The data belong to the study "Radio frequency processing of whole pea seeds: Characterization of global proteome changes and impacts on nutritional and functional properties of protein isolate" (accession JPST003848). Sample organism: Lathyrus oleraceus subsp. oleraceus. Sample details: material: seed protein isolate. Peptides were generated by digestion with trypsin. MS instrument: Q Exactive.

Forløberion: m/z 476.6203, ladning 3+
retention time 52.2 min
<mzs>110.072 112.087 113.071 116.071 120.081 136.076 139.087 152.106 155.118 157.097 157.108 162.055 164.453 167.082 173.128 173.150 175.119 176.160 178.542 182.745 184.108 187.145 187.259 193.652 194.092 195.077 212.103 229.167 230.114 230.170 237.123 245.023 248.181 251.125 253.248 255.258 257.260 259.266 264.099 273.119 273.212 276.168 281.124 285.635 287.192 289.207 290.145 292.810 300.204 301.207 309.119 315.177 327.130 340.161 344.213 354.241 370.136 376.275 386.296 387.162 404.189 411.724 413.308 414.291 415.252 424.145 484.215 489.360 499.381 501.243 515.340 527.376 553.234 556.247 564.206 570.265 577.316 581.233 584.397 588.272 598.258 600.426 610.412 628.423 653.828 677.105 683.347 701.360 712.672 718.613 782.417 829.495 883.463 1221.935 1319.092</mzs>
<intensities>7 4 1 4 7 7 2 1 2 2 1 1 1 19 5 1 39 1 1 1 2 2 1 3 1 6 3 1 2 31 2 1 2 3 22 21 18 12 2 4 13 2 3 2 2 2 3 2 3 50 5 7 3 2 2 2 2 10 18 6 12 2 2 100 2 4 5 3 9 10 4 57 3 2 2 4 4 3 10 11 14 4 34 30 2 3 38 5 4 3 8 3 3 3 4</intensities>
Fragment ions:
imm R-17	112.09
y1-18	157.11
y1	175.12
int PN-28	184.11
int PN	212.10
intact tag	230.17
y4^2	251.13
y2-17	273.12
a1	273.21
y5-18^2	285.64
y2	290.15
b1	301.21
int PND	327.13
a2	386.30
y3-17	387.16
y3	404.19
b2	414.29
y4-17	484.22
a3	499.38
y4	501.24
b3	527.38
y5-18	570.27
y5	588.27
a4	600.43
b4-18	610.41
b4	628.42
y6-18	683.35
y6	701.36
y7-18	782.42
y8-18	883.46
First choice: (+229.16)-AILTVLSPNDR
P(correct): 99%
Runners-up: -
Calculated monoisotopic mass: 1426.8347 Da
Share of listed intensity explained: 65%
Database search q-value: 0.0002
Order not fixed by the main ion series: none